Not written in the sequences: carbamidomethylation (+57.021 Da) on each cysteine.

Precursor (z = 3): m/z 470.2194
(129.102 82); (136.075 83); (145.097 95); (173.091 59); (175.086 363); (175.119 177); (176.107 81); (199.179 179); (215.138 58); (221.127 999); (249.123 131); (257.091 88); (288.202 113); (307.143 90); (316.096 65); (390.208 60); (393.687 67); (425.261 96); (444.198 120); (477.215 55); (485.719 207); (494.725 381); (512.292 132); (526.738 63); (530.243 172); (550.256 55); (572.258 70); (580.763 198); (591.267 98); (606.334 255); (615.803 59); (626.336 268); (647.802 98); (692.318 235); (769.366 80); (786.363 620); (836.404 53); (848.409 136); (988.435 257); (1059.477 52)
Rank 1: TFTAW[+15.9949]CNSHLR
Certainty: 90%
Modified residues: oxidation on W5
Elemental formula: C61H89N19O18S
Calculated monoisotopic mass: 1407.6354 Da
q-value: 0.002
Observed mass: 1407.636 Da
Stretches of unproven order: T1-F2
Fragment assignments: 145.097 is internal TA-CO, 173.091 is internal TA, 175.119 is y1, 221.127 is a2, 249.123 is b2, 288.202 is y2, 393.687 is y6^2, 425.261 is y3, 485.719 is y7-H2O^2, 494.725 is y7^2, 512.292 is y4, 530.243 is y8^2, 572.258 is y9-NH3^2, 580.763 is y9^2, 626.336 is y5, 786.363 is y6, 988.435 is y7, 1059.477 is y8

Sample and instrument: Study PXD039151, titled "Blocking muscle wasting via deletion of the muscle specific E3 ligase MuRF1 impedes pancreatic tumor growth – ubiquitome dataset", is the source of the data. The sample is from Mus musculus. Recorded for this sample: material: tibialis anterior muscle (pooled); extract: diGly (K-ε-GG) ubiquitin remnant peptide enrichment. Proteins were cut into peptides with trypsin. Fragmentation was carried out by HCD, with Orbitrap Fusion Lumos as the instrument.